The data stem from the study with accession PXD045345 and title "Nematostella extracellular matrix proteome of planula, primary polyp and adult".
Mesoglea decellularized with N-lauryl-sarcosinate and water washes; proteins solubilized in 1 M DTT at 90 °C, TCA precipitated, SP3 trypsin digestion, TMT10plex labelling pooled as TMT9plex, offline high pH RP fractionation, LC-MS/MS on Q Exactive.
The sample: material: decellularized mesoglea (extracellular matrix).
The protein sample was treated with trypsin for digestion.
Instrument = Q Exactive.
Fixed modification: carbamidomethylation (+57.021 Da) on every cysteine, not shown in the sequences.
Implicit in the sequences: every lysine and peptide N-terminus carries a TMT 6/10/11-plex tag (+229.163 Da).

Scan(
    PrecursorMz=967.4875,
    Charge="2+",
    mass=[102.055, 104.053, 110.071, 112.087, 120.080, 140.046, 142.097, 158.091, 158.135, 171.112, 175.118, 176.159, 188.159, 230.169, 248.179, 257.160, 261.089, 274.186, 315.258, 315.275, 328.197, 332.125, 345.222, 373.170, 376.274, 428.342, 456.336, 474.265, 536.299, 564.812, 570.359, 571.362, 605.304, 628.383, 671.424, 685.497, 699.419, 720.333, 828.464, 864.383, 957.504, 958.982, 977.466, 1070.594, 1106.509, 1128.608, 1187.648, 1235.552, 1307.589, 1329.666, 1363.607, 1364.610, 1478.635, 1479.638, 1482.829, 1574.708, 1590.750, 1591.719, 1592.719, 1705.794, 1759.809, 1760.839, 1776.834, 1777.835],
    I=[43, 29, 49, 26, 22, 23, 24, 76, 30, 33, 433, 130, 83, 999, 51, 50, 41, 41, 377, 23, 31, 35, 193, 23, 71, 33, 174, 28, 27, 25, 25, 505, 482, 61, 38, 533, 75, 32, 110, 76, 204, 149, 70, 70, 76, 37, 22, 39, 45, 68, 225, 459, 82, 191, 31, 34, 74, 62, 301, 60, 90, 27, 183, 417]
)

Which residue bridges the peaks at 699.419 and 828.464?
The spacing of 129.045 matches glutamate (E), whose residue mass is 129.043.

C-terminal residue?
Arginine, symbol R.

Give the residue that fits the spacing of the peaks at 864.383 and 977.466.
The two peaks differ by 113.083; this matches leucine or isoleucine (L/I), residue mass 113.084.

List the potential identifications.
1. IIDGAEELGSDMEAVR, 99%

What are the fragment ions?
imm(E) 102.055, imm(M) 104.053, imm(R-NH3) 112.087, y(1)-NH3 158.091, int. LG 171.112, y(1) 175.118, whole tag 230.169, y(2)-NH3 257.160, int. ME 261.089, y(2) 274.186, a(1) 315.258, y(3)-NH3 328.197, int. MEA 332.125, y(3) 345.222, int. LGSD 373.170, a(2) 428.342, b(2) 456.336, y(4) 474.265, b(3) 571.362, y(5) 605.304, b(4) 628.383, a(5) 671.424, b(5) 699.419, y(6) 720.333, b(6) 828.464, y(8) 864.383, b(7) 957.504, y(9) 977.466, b(8) 1070.594, y(10) 1106.509, y(11) 1235.552, b(11) 1329.666, y(13) 1363.607, y(14) 1478.635, y(15) 1591.719

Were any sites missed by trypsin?
No missed sites.